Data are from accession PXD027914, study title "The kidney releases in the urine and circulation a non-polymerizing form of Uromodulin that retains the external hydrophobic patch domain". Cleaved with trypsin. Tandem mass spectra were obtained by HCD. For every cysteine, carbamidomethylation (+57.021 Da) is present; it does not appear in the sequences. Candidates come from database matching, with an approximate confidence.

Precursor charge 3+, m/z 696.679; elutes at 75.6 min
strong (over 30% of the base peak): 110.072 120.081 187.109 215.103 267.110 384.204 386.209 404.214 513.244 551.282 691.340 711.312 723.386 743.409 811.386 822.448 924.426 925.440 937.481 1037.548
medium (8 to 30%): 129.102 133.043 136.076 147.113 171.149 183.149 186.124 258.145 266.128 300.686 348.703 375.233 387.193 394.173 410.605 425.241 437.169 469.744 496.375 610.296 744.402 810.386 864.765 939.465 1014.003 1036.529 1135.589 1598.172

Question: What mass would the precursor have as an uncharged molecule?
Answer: 2087.015 Da, obtained as 3 × (m/z − 1.00728).

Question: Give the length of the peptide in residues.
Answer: The peptide has 17 residues.

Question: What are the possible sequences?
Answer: FVHEPLVDVQNVCFQEK
Confidence: 99%
Alternatives: none

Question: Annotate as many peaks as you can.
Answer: 110.072 = immonium H; 120.081 = immonium F; 129.102 = y1-H2O+; 133.043 = immonium C(cam); 147.113 = y1+; 187.109 = internal-VD-CO; 215.103 = internal-VD; 258.145 = y2-H2O+; 267.110 = internal-HE; 384.204 = b3+; 386.209 = y3-H2O+; 387.193 = y3-NH3+; 404.214 = y3+; 425.241 = internal-PLVD; 513.244 = b4+; 551.282 = y4+; 610.296 = b5+; 711.312 = y5+; 723.386 = b6+; 810.386 = y6+; 822.448 = b7+; 924.426 = y7+; 937.481 = b8+; 1036.529 = b9+

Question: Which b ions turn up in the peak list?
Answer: b3, b4, b5, b6, b7, b8 and b9.